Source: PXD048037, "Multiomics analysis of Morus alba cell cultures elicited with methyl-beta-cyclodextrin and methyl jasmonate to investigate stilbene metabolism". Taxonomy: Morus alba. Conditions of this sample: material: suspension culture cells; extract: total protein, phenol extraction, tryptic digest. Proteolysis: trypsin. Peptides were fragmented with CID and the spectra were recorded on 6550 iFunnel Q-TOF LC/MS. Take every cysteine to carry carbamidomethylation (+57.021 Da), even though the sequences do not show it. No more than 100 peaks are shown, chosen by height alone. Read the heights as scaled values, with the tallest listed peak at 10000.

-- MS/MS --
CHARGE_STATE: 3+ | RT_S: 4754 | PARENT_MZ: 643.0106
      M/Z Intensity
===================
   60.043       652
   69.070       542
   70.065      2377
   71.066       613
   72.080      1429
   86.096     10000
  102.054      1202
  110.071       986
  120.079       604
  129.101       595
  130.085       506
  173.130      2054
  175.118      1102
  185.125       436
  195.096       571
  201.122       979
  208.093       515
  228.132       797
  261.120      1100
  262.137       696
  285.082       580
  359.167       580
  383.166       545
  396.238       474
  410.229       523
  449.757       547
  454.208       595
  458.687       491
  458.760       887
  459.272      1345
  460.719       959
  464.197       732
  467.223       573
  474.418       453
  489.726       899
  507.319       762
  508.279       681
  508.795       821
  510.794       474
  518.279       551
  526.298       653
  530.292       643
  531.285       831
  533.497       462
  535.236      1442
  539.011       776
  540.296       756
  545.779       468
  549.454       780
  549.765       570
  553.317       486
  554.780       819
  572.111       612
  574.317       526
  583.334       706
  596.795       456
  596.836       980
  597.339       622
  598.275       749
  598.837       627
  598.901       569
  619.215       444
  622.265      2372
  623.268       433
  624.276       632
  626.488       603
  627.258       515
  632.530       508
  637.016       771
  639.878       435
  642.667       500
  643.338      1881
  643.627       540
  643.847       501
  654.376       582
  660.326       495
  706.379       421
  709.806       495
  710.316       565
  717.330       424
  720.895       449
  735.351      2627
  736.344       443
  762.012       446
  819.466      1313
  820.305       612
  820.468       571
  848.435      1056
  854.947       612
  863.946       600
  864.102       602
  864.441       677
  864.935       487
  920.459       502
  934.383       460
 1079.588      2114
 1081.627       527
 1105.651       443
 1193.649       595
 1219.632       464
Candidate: SLAVHPTLPYLLSASDDK
Confidence: 99%
Modifications: none
Elemental formula: C87H139N21O28
Theoretical neutral mass: 1926.0098 Da
Mass error: +0.1 ppm
Bonds covered: 11 of 17
Source protein: Beta'-coat protein (L484_019430, W9S4T4)
Stretches of unproven order: S1-L2, A3-H5, P6-T7, S15-D16, D17-K18
Peaks accounted for: 60.043 a1, 70.065 imm P, 72.080 imm V, 86.096 imm L/I, 110.071 imm H, 129.101 y1-H2O, 130.085 y1-NH3, 173.130 a2, 201.122 b2, 261.120 internal PY, 262.137 y2, 359.167 y7-H2O++, 410.229 b8++, 449.757 b9-H2O++, 458.760 b9++, 464.197 y4, 508.279 b5, 531.285 b10-H2O++, 535.236 y5, 540.296 b10++, 545.779 y10-H2O++, 554.780 y10++, 574.317 internal PYLLS, 596.836 b11++, 597.339 b11++ 13C, 622.265 y6, 623.268 y6 13C, 637.016 p-H2O+++, 706.379 b7, 717.330 y7-H2O, 735.351 y7, 819.466 b8, 820.468 b8 13C, 848.435 y8, 854.947 y16-H2O++, 863.946 y16++, 864.441 y16++ 13C, 864.935 y16++ 13C2, 1079.588 b10